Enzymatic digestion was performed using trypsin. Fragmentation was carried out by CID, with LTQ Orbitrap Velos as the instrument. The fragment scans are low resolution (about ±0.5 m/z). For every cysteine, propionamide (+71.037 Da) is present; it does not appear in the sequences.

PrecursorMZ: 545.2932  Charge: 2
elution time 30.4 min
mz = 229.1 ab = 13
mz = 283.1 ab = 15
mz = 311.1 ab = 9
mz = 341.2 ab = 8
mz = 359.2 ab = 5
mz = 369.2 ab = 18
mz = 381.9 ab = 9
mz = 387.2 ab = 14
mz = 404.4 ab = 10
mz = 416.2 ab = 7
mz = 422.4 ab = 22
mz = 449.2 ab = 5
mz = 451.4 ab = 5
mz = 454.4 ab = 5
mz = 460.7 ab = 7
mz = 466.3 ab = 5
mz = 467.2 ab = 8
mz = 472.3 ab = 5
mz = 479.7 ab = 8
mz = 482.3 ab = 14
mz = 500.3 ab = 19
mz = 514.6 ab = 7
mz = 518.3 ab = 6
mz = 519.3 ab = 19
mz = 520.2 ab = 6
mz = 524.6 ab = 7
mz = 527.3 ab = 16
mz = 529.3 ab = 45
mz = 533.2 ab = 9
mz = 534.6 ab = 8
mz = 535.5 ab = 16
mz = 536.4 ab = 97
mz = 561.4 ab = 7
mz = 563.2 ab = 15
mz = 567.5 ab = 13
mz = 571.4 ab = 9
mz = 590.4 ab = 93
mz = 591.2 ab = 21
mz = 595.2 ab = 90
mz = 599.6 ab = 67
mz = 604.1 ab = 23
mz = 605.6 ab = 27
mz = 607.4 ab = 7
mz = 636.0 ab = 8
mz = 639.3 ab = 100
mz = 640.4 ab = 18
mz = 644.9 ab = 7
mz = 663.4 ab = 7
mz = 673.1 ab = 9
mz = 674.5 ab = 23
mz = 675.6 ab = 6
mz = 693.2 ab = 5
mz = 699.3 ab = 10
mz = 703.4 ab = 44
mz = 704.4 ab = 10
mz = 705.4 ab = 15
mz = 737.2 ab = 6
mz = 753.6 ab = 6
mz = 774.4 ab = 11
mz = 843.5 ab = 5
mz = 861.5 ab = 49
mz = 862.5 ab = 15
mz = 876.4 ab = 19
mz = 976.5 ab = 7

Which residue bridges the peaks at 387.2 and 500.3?
The gap comes to 113.1. The residue that fits is leucine or isoleucine (L/I), residue mass 113.1.

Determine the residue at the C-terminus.
K, lysine.

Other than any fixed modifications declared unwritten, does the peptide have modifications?
No modifications to list.

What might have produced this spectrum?
IDSAIADGSIK (confidence 0.99)

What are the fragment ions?
404.4 is y4, 519.3 is y5, 590.4 is y6, 703.4 is y7, 774.4 is y8, 861.5 is y9, 976.5 is y10, 229.1 is b2, 387.2 is b4, 500.3 is b5, 571.4 is b6, 843.5 is y9-H2O, 369.2 is b4-H2O, 482.3 is b5-H2O, 359.2 is a4, 472.3 is a5, 536.4 is precursor-H2O²⁺, 520.2 is y5 iso1, 591.2 is y6 iso1, 704.4 is y7 iso1, 862.5 is y9 iso1

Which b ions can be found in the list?
b2, b4, b5 and b6.

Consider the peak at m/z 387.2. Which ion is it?
It is b4 at m/z 387.2: the first 4 residues (IDSA), charge 1+.